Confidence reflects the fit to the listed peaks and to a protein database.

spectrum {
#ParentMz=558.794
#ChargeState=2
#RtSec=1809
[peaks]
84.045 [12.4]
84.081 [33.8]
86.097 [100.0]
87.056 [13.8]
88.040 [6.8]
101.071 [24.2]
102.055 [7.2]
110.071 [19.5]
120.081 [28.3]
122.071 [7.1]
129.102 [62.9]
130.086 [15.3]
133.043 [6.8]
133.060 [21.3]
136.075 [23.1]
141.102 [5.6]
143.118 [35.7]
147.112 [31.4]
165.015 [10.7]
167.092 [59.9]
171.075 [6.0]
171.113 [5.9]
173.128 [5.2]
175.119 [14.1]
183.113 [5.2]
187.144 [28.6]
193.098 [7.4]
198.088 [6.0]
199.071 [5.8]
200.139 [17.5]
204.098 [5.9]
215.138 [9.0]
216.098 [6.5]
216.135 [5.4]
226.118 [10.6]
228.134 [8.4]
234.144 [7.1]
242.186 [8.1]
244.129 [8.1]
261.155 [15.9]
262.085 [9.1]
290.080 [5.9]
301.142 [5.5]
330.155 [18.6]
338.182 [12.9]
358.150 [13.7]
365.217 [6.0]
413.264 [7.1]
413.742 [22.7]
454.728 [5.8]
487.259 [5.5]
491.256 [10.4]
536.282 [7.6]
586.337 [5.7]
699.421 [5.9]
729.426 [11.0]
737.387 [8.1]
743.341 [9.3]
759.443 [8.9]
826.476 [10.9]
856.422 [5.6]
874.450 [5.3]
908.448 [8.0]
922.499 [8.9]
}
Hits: {"(cam)-HYGGLTGLNK": 0.55, "H(cam)YGGLTGLNK": 0.30}
The peaks do not settle the modification site.
Ion assignments (best match): K-NH3 immonium 84.08, L/I immonium 86.10, N immonium 87.06, H immonium 110.07, y1-H2O 129.10, y1-NH3 130.09, Y immonium 136.08, y1 147.11, a1 167.09, internal GGL 228.13, y2-NH3 244.13, y2 261.16, a2 330.16, b2 358.15, b7 743.34, y8 759.44, b8 856.42, y9 922.50

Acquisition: The sample: material: lung. The digestion used trypsin. The fragmentation method was HCD.